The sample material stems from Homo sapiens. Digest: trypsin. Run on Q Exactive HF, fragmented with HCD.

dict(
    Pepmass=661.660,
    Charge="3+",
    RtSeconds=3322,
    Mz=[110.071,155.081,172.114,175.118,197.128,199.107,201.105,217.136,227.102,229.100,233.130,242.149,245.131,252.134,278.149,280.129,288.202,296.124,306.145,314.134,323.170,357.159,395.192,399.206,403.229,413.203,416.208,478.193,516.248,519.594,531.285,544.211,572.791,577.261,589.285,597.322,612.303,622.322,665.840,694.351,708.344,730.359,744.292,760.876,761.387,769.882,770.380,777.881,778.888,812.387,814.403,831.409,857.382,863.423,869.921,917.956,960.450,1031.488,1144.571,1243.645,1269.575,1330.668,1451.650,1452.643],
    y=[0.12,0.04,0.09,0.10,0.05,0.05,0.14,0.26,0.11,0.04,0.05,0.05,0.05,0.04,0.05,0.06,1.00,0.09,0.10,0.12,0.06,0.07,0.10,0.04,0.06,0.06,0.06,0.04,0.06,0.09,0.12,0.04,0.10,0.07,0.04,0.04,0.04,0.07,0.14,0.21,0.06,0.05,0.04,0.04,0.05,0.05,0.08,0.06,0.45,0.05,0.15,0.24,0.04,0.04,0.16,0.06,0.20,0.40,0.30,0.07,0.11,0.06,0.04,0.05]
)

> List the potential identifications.
MLQ[-17.0265]APESVLAEHYQDLR (90%)

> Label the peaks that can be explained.
  110.071 imm(H)
  175.118 y1
  199.107 int(PE-CO)
  217.136 a2
  227.102 int(PE)
  245.131 b2
  280.129 int(Q[-17.0265]AP)
  288.202 y2
  296.124 int(PES-H2O)
  314.134 int(PES)
  403.229 y3
  413.203 int(PESV)
  416.208 y6 2+
  516.248 y8 2+
  531.285 y4
  544.211 int(HYQD)
  572.791 y9 2+
  597.322 int(PESVLA)
  622.322 y10 2+
  665.840 y11 2+
  694.351 y5
  730.359 y12 2+
  769.882 y13-H2O 2+
  770.380 y13-NH3 2+
  778.888 y13 2+
  814.403 y14 2+
  831.409 y6
  869.921 y15 2+
  917.956 y16-NH3 2+
  960.450 y7
  1031.488 y8
  1144.571 y9
  1243.645 y10
  1330.668 y11